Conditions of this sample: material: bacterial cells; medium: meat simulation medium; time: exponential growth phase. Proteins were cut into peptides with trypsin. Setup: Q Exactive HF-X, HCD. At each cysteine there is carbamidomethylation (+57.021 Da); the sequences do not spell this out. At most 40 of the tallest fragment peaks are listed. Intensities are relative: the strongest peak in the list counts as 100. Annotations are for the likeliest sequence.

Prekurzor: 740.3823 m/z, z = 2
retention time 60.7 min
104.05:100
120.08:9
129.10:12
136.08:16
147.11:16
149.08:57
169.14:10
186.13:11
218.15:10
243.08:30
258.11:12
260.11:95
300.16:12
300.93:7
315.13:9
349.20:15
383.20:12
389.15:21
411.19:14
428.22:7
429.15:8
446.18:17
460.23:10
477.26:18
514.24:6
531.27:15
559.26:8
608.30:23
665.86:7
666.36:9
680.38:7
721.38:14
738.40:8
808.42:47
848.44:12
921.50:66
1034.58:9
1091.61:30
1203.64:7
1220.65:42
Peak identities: {"Imm-M": 104.05, "y1-18": 129.10, "y1": 147.11, "y2": 218.15, "b2-17": 243.08, "int(QE)": 258.11, "b2": 260.11, "int(EGI)": 300.16, "int(QEG)": 315.13, "y3": 349.20, "b3": 389.15, "int(QEGI)": 428.22, "b4-17": 429.15, "b4": 446.18, "y4-17": 460.23, "y4": 477.26, "a5": 531.27, "b5": 559.26, "y5": 608.30, "y12-18^2+": 665.86, "y12-18^2+ isotope": 666.36, "y6": 721.38, "y7": 808.42, "y8": 921.50, "y9": 1034.58, "y10": 1091.61, "y11": 1220.65}
Putative IDs:
1. MQEGILSLMQMAK	99%
Calculated monoisotopic mass: 1478.7295 Da; Precursor mass error: +13.9 ppm; Matched intensity: 79%; Bond coverage: 11 of 12; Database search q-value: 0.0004; Stretches of unproven order: M1-Q2